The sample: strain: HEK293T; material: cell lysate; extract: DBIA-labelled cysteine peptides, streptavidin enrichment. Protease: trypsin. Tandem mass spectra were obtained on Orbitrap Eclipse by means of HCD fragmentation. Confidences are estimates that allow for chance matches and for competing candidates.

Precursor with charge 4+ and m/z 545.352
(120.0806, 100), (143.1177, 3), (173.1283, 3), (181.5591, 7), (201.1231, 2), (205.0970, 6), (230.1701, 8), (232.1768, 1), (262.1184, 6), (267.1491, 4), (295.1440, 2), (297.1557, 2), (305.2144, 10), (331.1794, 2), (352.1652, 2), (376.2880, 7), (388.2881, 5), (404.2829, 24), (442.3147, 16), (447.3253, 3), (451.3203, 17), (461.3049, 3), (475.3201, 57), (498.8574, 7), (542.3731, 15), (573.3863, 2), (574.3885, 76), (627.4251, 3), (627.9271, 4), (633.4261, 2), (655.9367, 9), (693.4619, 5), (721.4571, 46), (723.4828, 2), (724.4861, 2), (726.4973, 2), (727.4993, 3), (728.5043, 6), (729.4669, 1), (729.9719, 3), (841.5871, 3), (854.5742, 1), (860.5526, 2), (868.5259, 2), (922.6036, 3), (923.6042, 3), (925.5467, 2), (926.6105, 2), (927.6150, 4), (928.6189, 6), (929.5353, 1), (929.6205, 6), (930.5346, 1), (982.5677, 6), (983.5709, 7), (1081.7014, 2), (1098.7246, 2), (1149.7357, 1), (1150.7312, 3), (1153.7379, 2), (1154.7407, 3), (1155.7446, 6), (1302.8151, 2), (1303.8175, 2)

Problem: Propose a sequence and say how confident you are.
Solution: (+304.21)-VAVFFGGLSIK(+304.21)K(+304.21) (confidence 0.99)

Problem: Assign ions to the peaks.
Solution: [(120.0806, "immonium F"), (574.3885, "b3"), (475.3201, "b2"), (721.4571, "b4"), (404.2829, "b1"), (451.3203, "y1"), (442.3147, "y2^2+"), (542.3731, "y4^2+"), (305.2144, "whole tag"), (655.9367, "y7^2+"), (376.2880, "a1"), (983.5709, "b7 isotope"), (498.8574, "y3^2+"), (205.0970, "FG internal"), (262.1184, "FGG internal"), (982.5677, "b7"), (693.4619, "a4"), (267.1491, "FF-CO internal"), (627.9271, "y6^2+ isotope"), (627.4251, "y6^2+"), (173.1283, "LS-CO internal"), (447.3253, "a2"), (633.4261, "SIK(+304.21) internal"), (925.5467, "b6"), (295.1440, "FF internal"), (352.1652, "FFG internal"), (868.5259, "b5"), (201.1231, "LS internal"), (729.4669, "y8^2+")]

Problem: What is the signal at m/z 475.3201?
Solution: m/z 475.3201 represents b2, namely the first 2 residues (VA), charge 1+.

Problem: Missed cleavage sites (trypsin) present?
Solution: The missed-cleavage count is 1, with no cut after K11.